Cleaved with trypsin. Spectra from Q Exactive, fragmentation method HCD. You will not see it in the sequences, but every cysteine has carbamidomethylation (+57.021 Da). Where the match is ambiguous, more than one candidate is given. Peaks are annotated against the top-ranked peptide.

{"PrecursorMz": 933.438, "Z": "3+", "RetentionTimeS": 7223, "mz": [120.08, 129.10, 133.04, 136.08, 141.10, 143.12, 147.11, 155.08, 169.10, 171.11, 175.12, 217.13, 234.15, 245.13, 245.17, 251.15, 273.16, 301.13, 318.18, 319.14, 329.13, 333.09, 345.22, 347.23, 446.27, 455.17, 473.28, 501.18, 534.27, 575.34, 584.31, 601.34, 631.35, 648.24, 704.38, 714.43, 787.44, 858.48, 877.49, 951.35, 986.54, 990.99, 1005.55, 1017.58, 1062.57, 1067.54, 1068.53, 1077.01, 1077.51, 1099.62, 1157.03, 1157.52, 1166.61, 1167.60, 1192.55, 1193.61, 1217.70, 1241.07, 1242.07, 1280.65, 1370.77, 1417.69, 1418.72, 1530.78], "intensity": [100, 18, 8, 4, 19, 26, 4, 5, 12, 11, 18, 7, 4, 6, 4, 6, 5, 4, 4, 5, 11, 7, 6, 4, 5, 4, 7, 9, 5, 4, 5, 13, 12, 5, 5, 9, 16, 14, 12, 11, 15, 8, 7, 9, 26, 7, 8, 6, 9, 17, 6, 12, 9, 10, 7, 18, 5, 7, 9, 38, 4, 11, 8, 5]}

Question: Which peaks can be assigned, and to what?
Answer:
  175.12 y1+
  345.22 y3+
  473.28 y4+
  601.34 y5+
  714.43 y6+
  877.49 y7+
  1005.55 y8+
  1062.57 y9+
  1193.61 y10+
  1280.65 y11+
  1417.69 y12+
  1530.78 y13+
  990.99 y17++
  1077.01 y19++
  1157.03 y20++
  1192.55 y21++
  1241.07 y22++
  171.11 b2+
  318.18 b3+
  584.31 y5-NH3+
  143.12 a2+
  141.10 internal-PA-CO
  169.10 internal-PA
  217.13 internal-FP-CO
  245.13 internal-FP
  251.15 internal-LH
  329.13 internal-PAC
  333.09 internal-CGD
  501.18 internal-PACGD
  648.24 internal-PACGDF
  120.08 F immonium
  133.04 C(cam) immonium
  136.08 Y immonium
  1077.51 y19++ M+1
  1157.52 y20++ M+1

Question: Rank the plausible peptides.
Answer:
  GIFPACGDFSTDLHSMGQYIQQGLR: 99%